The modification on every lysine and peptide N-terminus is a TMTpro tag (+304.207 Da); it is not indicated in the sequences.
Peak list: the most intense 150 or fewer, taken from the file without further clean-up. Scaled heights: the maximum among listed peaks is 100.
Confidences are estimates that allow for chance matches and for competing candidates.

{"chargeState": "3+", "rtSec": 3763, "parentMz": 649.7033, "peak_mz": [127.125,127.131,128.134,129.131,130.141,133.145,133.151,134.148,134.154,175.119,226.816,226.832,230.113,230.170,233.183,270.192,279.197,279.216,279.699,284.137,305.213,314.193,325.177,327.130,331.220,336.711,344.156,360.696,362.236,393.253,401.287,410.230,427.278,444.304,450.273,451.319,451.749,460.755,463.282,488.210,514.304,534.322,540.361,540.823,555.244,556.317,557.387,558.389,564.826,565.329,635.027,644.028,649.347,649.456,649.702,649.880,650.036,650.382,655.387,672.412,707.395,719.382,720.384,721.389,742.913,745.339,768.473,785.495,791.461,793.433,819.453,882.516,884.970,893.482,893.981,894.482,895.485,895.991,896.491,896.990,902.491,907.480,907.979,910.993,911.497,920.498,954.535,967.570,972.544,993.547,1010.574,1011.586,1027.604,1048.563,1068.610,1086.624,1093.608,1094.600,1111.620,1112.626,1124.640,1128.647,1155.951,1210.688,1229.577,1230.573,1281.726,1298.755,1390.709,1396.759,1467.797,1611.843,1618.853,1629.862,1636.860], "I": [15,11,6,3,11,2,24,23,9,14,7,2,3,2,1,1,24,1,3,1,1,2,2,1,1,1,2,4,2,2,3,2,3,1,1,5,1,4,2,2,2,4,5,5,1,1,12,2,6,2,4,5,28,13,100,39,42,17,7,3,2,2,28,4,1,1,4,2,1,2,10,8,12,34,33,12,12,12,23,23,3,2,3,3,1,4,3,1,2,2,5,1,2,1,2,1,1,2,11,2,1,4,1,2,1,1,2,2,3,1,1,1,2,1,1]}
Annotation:
175.119 y1
331.220 y2
444.304 y3
557.387 y4
279.197 y4++
672.412 y5
336.711 y5++
785.495 y6
393.253 y6++
450.273 y7++
1027.604 y8
514.304 y8++
1128.647 y9
564.826 y9++
1298.755 y11
707.395 y12++
742.913 y13++
793.433 y14++
362.236 b1
463.282 b2
534.322 b3
720.384 b5
819.453 b6
920.498 b7
1048.563 b8
1390.709 b11
314.193 y2-NH3
427.278 y3-NH3
540.361 y4-NH3
655.387 y5-NH3
768.473 y6-NH3
882.516 y7-NH3
1010.574 y8-NH3
1111.620 y9-NH3
556.317 y9-NH3++
1210.688 y10-NH3
1281.726 y11-NH3
1396.759 y12-NH3
1467.797 y13-NH3
902.491 b7-H2O
791.461 a6
644.028 parent-NH3+++
649.702 parent+++
230.113 internal TQ
270.192 internal IR
344.156 internal TQN
305.213 whole tag
127.125 reporter
127.131 reporter
128.134 reporter
129.131 reporter
130.141 reporter
133.145 reporter
133.151 reporter
134.148 reporter
134.154 reporter
279.699 y4++ isotope
558.389 y4 isotope
565.329 y9++ isotope
650.036 parent+++ isotope
721.389 b5 isotope
1011.586 y8-NH3 isotope
1112.626 y9-NH3 isotope
Likeliest peptide: GTADAVTQNLDIIRR (very strong, 99%)
Formula: C76[13C]7H144N24[15N]2O27
Calculated monoisotopic mass: 1946.0870 Da
Mass error: +0.6 ppm
Cleavages seen: 14 of 14
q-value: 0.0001
Residues the ladder does not order: none

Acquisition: The digesting enzyme was trypsin. For these measurements the instrument was Orbitrap Fusion Lumos.